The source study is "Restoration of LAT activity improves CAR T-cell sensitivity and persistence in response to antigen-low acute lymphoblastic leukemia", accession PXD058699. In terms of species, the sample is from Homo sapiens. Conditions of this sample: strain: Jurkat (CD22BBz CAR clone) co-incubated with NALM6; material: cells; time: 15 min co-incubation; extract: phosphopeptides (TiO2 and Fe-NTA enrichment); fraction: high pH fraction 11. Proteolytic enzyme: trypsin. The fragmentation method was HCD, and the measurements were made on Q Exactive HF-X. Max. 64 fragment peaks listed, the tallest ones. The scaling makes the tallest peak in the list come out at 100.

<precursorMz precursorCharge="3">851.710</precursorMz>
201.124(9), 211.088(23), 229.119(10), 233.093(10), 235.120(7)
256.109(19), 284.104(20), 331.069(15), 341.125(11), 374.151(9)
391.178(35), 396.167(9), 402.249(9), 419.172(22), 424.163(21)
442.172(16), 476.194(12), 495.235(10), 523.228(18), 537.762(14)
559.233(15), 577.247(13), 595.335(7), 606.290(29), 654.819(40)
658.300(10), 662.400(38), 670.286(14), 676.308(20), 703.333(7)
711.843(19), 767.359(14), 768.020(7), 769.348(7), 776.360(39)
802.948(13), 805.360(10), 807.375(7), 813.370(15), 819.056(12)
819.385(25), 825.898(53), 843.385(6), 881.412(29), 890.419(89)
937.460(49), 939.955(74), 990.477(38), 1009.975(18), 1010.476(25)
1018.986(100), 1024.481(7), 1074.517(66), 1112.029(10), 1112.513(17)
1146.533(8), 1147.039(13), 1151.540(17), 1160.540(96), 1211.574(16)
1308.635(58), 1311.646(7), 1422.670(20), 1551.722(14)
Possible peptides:
- YS[+79.9663]WGTVEVENPHHC[+57.0215]DFLNLR (99%)
Modified residues: phosphorylation on S2 and carbamidomethylation on C14
From protein: Septin-1 (SEPTIN1, Q8WYJ6)
Location: 252-271
Peak assignments: 201.12: int. TV; 229.12: int. VE; 233.09: b2-H3PO4; 235.12: int. PH; 331.07: b2; 402.25: y3; 419.17: b3-H3PO4; 476.19: b4-H3PO4; 537.76: y8^2; 577.25: b5-H3PO4; 606.29: y9^2; 654.82: y10^2; 662.40: y5; 676.31: b6-H3PO4; 703.33: y11-NH3^2; 711.84: y11^2; 767.36: y12-H2O^2; 776.36: y12^2; 805.36: b7-H3PO4; 819.06: parent-H3PO4^3; 819.39: parent-H3PO4^3 13C; 825.90: y13^2; 881.41: y14-H2O^2; 890.42: y14^2; 937.46: y7; 939.96: y15^2; 990.48: y16^2; 1009.98: y17-H2O^2; 1010.48: y17-NH3^2; 1018.99: y17^2; 1074.52: y8; 1112.03: y18^2; 1146.53: y19-H3PO4^2; 1147.04: y19-H3PO4^2 13C; 1211.57: y9; 1308.64: y10; 1422.67: y11; 1551.72: y12